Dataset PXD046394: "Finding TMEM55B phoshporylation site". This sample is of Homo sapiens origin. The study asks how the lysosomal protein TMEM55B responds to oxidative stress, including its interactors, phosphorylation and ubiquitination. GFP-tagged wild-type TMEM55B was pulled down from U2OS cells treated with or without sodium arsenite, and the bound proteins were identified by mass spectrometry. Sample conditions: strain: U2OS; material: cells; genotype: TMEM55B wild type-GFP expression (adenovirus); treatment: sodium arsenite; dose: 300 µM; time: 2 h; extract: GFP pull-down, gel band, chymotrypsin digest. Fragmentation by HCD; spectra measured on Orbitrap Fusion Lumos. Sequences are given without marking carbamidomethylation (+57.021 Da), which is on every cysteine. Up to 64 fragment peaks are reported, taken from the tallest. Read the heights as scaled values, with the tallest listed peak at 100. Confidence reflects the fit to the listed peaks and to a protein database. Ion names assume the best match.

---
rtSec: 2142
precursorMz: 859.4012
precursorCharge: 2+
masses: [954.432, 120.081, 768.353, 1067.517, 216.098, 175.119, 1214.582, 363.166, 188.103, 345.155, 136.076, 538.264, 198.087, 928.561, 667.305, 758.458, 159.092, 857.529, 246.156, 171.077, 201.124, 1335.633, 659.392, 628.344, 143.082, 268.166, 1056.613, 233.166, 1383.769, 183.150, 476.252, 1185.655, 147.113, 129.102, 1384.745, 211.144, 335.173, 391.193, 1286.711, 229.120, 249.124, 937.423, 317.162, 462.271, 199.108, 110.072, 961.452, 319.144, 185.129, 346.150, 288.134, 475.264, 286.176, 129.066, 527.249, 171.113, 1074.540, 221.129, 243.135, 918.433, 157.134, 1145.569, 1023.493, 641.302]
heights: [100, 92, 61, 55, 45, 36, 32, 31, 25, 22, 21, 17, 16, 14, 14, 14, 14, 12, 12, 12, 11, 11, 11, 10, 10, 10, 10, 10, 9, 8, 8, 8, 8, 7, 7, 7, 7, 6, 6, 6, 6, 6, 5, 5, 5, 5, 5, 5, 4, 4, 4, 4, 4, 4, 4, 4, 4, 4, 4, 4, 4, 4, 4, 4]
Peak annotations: 175.119 (y1 +R), 391.193 (y3 +TD), 538.264 (y4 +F), 667.305 (y5 +E), 768.353 (y6 +T), 954.432 (y7 +W), 1067.517 (y8 +L), 1214.582 (y9 +F), 188.103 (NT-CO internal), 198.087 (NT-H2O internal), 216.098 (NT internal), 221.129 (TF-CO internal), 249.124 (TF internal), 288.134 (WT internal), 345.155 (NTF-H2O internal), 363.166 (NTF internal), 476.252 (NTFL internal), 120.081 (immonium F), 159.092 (immonium W)
Putative peptide: CKNTFLWTEFTDR
Certainty: 75%
Other contenders: KCNTFLWTEFTDR - 25%